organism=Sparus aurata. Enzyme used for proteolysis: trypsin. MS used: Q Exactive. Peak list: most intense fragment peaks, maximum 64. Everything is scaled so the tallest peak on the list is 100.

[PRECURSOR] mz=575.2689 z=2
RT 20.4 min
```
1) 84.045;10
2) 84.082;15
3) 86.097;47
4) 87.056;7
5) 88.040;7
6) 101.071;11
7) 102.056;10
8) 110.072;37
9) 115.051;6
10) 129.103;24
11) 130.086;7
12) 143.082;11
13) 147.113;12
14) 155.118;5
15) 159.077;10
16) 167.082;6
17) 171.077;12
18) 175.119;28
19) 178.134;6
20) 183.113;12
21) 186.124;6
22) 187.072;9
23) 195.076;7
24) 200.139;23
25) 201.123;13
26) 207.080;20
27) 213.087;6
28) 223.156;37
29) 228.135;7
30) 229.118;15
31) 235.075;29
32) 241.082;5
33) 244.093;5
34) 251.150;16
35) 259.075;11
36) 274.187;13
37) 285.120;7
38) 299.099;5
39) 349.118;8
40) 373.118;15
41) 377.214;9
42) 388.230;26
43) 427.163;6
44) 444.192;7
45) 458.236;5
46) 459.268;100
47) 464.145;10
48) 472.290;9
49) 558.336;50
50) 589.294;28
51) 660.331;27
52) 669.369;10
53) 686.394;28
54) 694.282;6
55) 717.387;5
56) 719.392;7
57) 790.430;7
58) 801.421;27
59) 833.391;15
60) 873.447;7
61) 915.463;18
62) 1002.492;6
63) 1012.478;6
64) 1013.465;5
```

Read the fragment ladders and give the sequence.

Neutral precursor mass: 1148.523 Da, from m/z 575.2689 at charge 2+.

Starting from water plus a proton (19.018), the y series reads from the C-terminus:
y1 175.119: +156.101 = R
y2 274.187: +99.068 = V
y3 388.230: +114.043 = N
y4 459.268: +71.038 = A
y5 558.336: +99.068 = V
y6 686.394: +128.058 = Q
y7 801.421: +115.027 = D
y8 915.463: +114.042 = N
y9 1002.492: +87.029 = S
Last y -> MH+ (whole peptide): 147.04 = M(+15.99)

We read the b series from the N-terminus, starting from a proton (1.007):
b2 235.075: +234.068 = a gap that fits M(+15.99) + S (order open)
b3 349.118: +114.043 = N
b4 464.145: +115.027 = D

The peptide in the match is M[Oxidation]SNDQVANVR, at 1148.524 Da by calculation.

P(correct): 99%
Ions assigned: 175.12 y(1); 274.19 y(2); 388.23 y(3); 459.27 y(4); 558.34 y(5); 686.39 y(6); 801.42 y(7); 915.46 y(8); 458.24 y(8)²⁺; 1002.49 y(9); 235.08 b(2); 349.12 b(3); 464.15 b(4); 669.37 y(6)-NH3; 171.08 b(2)-CH4SO; 285.12 b(3)-CH4SO; 207.08 a(2); 84.05 Q-NH3 immonium; 87.06 N immonium; 88.04 D immonium; 101.07 Q immonium